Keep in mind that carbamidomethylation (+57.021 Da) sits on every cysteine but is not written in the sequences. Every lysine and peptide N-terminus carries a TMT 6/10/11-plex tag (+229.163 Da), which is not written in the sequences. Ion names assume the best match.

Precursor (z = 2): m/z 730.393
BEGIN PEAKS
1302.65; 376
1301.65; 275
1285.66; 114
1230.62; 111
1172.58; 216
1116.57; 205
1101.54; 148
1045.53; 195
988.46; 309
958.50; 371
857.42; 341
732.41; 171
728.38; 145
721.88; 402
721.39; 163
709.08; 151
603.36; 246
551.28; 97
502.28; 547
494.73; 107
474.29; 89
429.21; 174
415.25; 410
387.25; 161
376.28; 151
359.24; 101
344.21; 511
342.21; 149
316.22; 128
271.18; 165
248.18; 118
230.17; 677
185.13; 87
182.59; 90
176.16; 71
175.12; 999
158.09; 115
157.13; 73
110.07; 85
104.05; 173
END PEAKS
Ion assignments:
imm(M) 104.05
internal-IA-CO 157.13
y1-NH3 158.09
y1 175.12
internal-IA 185.13
whole tag 230.17
y2-NH3 271.18
a1 316.22
y3-NH3 342.21
b1 344.21
y3 359.24
a2 387.25
b2 415.25
a3 474.29
b3 502.28
y5 603.36
precursor-H2O²⁺ 721.39
precursor-NH3²⁺ 721.88
b5 728.38
y6 732.41
b6 857.42
y8 958.50
b7 988.46
y9 1045.53
b8 1101.54
y10 1116.57
b9 1172.58
b10 1285.66
Suggested sequence: NASPEEMIAIR (0.99)
Modifications: only the fixed ones | Explained intensity: 80% | Backbone bonds with an ion: 9 of 10

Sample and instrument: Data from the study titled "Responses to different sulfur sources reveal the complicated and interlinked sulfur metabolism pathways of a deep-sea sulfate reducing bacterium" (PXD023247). Sample species: Oceanidesulfovibrio marinus. Recorded for this sample: run type: fraction series; strain: CS1; material: cells. Digestion of the proteins employed trypsin. The spectra come from Q Exactive Plus, and fragmentation was by HCD.